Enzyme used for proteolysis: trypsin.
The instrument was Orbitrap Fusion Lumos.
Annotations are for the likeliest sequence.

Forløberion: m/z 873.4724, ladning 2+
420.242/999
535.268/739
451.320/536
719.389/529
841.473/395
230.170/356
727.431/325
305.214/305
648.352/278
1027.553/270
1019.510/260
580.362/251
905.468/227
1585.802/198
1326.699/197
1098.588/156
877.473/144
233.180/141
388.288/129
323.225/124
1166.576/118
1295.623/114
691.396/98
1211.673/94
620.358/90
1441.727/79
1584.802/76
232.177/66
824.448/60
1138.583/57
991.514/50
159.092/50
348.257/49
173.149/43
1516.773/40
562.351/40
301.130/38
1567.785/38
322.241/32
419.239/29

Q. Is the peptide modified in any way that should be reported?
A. The answer is yes: a TMTpro tag on the N-terminus, deamidation on N1 and a TMTpro tag on K9.

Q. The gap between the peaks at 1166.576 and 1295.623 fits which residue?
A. For a gap of 129.047, the match is glutamate (E), with residue mass 129.043.

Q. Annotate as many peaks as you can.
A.
  451.320 y1 +K[TMTpro]
  580.362 y2 +E
  727.431 y3 +F
  841.473 y4 +N
  1027.553 y5 +W
  1098.588 y6 +A
  1211.673 y7 +I
  1326.699 y8 +D
  420.242 b1 +[TMTpro]-N[Deamidated]
  535.268 b2 +D
  648.352 b3 +I
  719.389 b4 +A
  905.468 b5 +W
  1019.510 b6 +N
  1166.576 b7 +F
  1295.623 b8 +E
  562.351 y2-H2O
  824.448 y4-NH3
  620.358 a3
  691.396 a4
  877.473 a5
  991.514 a6
  1138.583 a7
  301.130 int(WN)
  159.092 immonium W
  305.214 intact tag

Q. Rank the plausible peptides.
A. [TMTpro]-N[Deamidated]DIAWNFEK[TMTpro]
Conf.: confident

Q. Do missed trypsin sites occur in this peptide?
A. Missed cleavages: none.

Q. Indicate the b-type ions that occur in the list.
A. b1, b2, b3, b4, b5, b6, b7 and b8.